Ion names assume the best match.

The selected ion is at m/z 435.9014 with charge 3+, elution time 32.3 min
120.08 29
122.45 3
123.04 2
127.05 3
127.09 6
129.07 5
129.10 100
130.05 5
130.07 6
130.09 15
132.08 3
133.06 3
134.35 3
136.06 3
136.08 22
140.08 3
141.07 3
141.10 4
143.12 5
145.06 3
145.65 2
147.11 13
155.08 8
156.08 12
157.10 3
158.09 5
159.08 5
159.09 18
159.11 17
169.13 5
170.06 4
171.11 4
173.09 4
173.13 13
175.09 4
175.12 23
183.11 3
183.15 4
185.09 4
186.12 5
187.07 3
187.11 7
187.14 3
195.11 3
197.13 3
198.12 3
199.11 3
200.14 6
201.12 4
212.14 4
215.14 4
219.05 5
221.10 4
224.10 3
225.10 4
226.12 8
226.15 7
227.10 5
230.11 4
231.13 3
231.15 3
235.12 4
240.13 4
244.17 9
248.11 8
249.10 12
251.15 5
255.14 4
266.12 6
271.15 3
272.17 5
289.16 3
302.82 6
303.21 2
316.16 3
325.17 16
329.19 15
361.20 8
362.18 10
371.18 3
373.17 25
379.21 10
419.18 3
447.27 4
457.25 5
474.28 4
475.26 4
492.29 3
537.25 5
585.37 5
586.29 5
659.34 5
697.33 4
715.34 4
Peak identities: y1 +R at 175.12, y2 +P at 272.17, y3 +G at 329.19, y4 +Q at 457.25, y5 +E at 586.29, y6 +E at 715.34, b2 +QH at 266.12, b3 +I at 379.21, b4 +I at 492.29, y1-NH3 at 158.09, y2-NH3 at 255.14, y6-H2O at 697.33, b2-H2O at 248.11, b2-NH3 at 249.10, b3-H2O at 361.20, b3-NH3 at 362.18, b4-H2O at 474.28, b4-NH3 at 475.26
First choice: QHIIVEEQGPR, 0.99
Mods: none
Mass error: -1.0 ppm
Matched intensity: 20%
Cleavages seen: 9 of 10
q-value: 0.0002
Order not fixed by the main ion series: Q1-H2

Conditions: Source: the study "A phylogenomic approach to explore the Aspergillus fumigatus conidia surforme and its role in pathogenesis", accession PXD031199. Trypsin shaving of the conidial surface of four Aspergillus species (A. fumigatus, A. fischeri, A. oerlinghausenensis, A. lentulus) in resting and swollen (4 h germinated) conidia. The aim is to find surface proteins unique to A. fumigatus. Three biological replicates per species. Sample details: material: conidial surface peptides (trypsin shaving); medium: potato dextrose agar. Proteolysis was carried out with trypsin. Analysis was carried out on Q Exactive HF.